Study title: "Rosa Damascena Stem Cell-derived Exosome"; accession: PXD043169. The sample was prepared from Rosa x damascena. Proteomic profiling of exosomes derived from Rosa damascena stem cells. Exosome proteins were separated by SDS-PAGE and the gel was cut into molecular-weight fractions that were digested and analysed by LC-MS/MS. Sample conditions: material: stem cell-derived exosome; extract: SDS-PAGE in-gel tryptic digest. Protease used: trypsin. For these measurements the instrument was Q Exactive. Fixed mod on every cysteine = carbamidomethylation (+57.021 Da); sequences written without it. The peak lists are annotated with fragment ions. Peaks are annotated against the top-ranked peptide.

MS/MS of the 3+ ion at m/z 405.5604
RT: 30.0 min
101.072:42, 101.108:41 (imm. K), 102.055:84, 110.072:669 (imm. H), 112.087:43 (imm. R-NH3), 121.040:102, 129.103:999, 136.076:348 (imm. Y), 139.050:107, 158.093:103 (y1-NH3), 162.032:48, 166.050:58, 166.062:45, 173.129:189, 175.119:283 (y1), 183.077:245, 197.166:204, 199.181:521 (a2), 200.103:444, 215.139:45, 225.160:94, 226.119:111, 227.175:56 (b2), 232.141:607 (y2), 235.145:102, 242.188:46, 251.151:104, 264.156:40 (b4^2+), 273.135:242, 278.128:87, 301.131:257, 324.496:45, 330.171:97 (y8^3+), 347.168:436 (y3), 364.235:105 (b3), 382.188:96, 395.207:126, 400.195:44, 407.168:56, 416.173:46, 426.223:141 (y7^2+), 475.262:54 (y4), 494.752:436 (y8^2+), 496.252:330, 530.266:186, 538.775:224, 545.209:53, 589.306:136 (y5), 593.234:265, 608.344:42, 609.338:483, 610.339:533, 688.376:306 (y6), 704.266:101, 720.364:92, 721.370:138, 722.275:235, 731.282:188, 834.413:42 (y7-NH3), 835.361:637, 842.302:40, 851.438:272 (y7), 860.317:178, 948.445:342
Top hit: LIHYVNKDGR
Confidence: very strong, 99%
Chemical formula: C54H87N17O15
Calculated monoisotopic mass: 1213.6568 Da
Error: +2.1 ppm
Explained intensity: 37%
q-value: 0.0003